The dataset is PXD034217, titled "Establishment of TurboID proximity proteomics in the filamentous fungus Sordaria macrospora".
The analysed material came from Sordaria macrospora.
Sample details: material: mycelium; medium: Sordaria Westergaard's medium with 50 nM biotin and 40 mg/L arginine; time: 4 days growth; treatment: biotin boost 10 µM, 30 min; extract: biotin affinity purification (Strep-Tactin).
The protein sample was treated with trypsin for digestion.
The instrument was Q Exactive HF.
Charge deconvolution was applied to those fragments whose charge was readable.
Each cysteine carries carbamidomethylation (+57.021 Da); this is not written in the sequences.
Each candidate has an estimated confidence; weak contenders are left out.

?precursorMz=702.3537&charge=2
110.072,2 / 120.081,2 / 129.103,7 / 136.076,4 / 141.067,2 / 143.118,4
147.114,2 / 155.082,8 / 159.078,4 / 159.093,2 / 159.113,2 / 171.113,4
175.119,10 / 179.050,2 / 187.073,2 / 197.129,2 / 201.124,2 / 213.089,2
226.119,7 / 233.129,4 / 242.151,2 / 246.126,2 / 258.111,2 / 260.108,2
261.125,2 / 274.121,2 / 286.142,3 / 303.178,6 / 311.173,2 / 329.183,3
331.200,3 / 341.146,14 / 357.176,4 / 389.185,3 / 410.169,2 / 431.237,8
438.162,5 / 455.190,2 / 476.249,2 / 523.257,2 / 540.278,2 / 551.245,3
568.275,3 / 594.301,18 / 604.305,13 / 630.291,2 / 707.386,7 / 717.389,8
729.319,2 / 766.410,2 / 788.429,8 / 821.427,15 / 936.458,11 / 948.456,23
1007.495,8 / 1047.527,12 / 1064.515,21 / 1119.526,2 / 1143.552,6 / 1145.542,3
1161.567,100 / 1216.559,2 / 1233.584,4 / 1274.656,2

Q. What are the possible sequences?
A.
1. VAN[+0.9840]AVCALGATAER | 99%

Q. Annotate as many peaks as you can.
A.
m/z 175.119: y1+
m/z 476.249: y4+
m/z 604.305: y6+
m/z 717.389: y7+
m/z 788.429: y8+
m/z 948.456: y9+
m/z 1047.527: y10+
m/z 1233.584: y12+
m/z 171.113: b2+
m/z 286.142: b3+
m/z 357.176: b4+
m/z 1216.559: y12-NH3+
m/z 143.118: a2+
m/z 329.183: a4+
m/z 258.111: internal AN[+0.9840]A
Probably mixed in: AGLPGADNLYQQR (2+), giving b3+ 242.151, y2+ 303.178, y3+ 431.237, y4+ 594.301, y5+ 707.386, y6+ 821.427, y7+ 936.458, y8+ 1007.495, y9+ 1064.515, y10+ 1161.567, y11+ 1274.656